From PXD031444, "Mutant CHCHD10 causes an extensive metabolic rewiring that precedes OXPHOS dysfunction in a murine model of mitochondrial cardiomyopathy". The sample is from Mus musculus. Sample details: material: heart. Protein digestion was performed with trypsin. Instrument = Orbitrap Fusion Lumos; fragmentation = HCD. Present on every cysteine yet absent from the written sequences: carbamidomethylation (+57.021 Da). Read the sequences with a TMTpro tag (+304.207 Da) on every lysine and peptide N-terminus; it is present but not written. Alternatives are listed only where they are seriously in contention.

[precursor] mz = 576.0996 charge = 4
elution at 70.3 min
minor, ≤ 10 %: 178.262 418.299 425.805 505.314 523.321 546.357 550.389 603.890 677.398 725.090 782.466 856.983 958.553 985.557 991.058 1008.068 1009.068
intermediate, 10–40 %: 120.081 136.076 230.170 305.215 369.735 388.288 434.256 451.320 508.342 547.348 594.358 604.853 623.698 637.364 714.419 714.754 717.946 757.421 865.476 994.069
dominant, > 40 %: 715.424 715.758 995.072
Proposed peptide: LKQDILDEMRK, probability 99%
Modifications: only the fixed ones; Calculated mass: 2300.3708 Da; Error: -0.6 ppm; Bond coverage: 7 of 10; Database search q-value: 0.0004; Stretches of unproven order: Q3-D4, L6-D7, M9-R10
Peak labels: y1 451.320 | y3++ 369.735 | y4++ 434.256 | y7++ 604.853 | b1 418.299 | b2++ 425.805 | b4++ 547.348 | b5++ 603.890 | b7++ 717.946 | b8++ 782.466 | cleaved tag 305.215